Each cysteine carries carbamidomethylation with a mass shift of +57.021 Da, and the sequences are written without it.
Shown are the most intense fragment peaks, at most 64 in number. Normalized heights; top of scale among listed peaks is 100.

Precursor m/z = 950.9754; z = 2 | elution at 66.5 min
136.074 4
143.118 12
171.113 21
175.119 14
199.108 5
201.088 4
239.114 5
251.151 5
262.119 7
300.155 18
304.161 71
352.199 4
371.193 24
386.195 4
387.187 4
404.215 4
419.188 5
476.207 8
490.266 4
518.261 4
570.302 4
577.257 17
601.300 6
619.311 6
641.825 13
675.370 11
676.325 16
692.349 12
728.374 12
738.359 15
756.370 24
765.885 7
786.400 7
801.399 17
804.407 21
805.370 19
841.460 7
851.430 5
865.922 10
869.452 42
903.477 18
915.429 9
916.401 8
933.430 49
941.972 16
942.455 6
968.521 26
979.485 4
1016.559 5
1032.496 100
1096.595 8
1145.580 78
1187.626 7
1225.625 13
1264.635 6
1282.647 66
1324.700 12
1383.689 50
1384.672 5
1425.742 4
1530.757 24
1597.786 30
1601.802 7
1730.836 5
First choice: AVEAFTHLVQEVTGDER
Confidence: high
Not ruled out: none
Mods: none
Formula: C82H129N23O29
Explained intensity: 89%
Protein match: Tetrapyrrole biosynthesis uroporphyrinogen III synthase domain-containing protein (SMACR_03490, A0A8S8ZJ85)
Protein positions: 80-96
Taxon: Sordaria macrospora
Neutral mass: 1899.936 Da
Residues whose order the peaks leave open: A1-V2
What each peak is:
143.118,a2
171.113,b2
175.119,y1
201.088,int(EA)
239.114,int(TH)
251.151,int(HL)
300.155,b3
304.161,y2
352.199,int(THL)
371.193,b4
387.187,int(EVTG)
419.188,y3
476.207,y4
490.266,a5
518.261,b5
577.257,y5
601.300,b6-H2O
619.311,b6
641.825,y11++
676.325,y6
692.349,y12++
728.374,a7
738.359,b7-H2O
756.370,b7
765.885,y13++
801.399,y14++
805.370,y7
841.460,a8
865.922,y15++
869.452,b8
915.429,y8-H2O
916.401,y8-NH3
933.430,y8
941.972,precursor-H2O++
942.455,precursor-NH3++
968.521,b9
1032.496,y9
1145.580,y10
1225.625,b11
1264.635,y11-H2O
1282.647,y11
1324.700,b12
1383.689,y12
1425.742,b13
1530.757,y13
1597.786,b15
1601.802,y14
1730.836,y15

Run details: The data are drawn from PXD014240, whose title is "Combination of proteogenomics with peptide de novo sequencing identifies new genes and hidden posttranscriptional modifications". Sample species: Sordaria macrospora. Conditions of this sample: strain: R19027 (wild type); genotype: wild type; genome: PRJNA391581; material: mycelium; time: 7 days; medium: BMM liquid medium; method: trypsin digestion, pH 8. Digestion: trypsin.